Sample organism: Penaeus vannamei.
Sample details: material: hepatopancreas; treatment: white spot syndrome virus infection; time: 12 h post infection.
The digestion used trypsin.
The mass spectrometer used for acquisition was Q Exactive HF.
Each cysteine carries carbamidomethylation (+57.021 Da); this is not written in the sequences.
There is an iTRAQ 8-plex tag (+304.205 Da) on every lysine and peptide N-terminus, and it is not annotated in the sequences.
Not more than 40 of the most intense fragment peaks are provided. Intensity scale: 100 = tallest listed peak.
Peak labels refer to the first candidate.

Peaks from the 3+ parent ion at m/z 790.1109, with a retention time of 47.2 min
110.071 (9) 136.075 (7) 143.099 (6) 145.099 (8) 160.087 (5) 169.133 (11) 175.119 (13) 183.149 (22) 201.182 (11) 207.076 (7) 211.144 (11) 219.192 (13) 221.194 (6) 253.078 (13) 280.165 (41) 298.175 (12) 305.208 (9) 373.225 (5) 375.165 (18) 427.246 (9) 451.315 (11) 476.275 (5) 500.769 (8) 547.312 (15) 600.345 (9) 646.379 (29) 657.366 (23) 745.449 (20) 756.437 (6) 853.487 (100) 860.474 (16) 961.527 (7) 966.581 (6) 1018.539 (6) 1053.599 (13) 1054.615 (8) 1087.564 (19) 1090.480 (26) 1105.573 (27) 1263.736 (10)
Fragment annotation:
mz,ion
175.119,y1 +R
600.345,y6
657.366,y7 +G
756.437,y8 +V
853.487,y9 +P
427.246,y9^2+
1053.599,y11 +SI
1263.736,y13 +PI
476.275,b2 +GN
547.312,b3 +A
646.379,b4 +V
745.449,b5 +V
860.474,b6 +D
961.527,b7 +T
1018.539,b8 +G
1105.573,b9 +S
1087.564,b9-18
183.149,internal-PI-28
211.144,internal-PI
280.165,internal-SPI-18
298.175,internal-SPI
Best candidate: GNAVVDTGSPISIPVGPGTLGR
Confidence: very strong
Modified residues: only the fixed ones; Elemental formula: C96[13C]7H174N29[15N]O33; Monoisotopic mass: 2367.3065 Da; Explained intensity: 69%; Cleavages seen: 14 of 21; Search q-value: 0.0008; Neutral mass: 2367.311 Da; Stretches of unproven order: G1-N2, P10-I11, S12-I13, P17-G21